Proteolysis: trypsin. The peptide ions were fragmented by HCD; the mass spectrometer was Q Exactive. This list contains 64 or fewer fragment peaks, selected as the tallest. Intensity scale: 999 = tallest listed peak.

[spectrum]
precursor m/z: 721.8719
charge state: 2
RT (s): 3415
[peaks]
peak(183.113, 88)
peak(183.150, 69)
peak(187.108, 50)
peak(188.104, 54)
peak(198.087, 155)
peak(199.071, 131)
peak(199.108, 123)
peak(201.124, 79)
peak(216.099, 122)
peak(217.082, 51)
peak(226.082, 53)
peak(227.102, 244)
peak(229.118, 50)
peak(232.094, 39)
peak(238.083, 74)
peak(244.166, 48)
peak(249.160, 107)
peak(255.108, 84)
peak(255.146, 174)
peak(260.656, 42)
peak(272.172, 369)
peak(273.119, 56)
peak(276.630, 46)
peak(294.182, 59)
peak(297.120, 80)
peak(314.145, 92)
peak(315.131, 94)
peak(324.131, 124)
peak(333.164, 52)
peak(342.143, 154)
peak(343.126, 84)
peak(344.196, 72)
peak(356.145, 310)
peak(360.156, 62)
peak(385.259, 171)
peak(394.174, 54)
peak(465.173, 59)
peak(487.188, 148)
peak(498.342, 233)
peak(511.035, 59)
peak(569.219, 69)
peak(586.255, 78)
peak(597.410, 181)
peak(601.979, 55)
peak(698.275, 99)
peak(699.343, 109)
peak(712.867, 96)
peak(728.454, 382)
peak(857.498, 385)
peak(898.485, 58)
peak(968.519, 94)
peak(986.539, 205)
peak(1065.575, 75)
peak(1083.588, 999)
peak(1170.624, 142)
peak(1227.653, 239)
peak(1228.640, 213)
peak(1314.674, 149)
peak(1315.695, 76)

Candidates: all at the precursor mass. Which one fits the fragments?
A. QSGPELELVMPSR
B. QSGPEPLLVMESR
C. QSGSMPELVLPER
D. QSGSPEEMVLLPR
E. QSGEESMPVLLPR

QSGSPEEMVLLPR, labeled D. b and y ions matched: 5 for A, 5 for B, 7 for C, 15 for D and 9 for E.

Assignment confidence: 0.99
Assigned peaks: y9 = 1083.588 | y7 = 857.498 | y6 = 728.454 | y2 = 272.172 | int. PEE = 356.145 | int. PE = 227.102 | y11 = 1227.653 | y4 = 498.342 | y8 = 986.539 | y5 = 597.410 | y2-17 = 255.146 | y3 = 385.259 | b2-18 = 198.087 | b4-18 = 342.143 | y12 = 1314.674 | int. PEEM = 487.188 | y10 = 1170.624 | b2-17 = 199.071 | int. PE-28 = 199.108 | b2 = 216.099 | int. PEEMVL = 699.343 | b7-17 = 698.275 | precursor-18^2 = 712.867 | y8-18 = 968.519 | b3-18 = 255.108 | b4-17 = 343.126 | b6 = 586.255 | y9-18 = 1065.575 | b6-17 = 569.219 | b4 = 360.156 | b3 = 273.119 | a2 = 188.104 | int. SGS = 232.094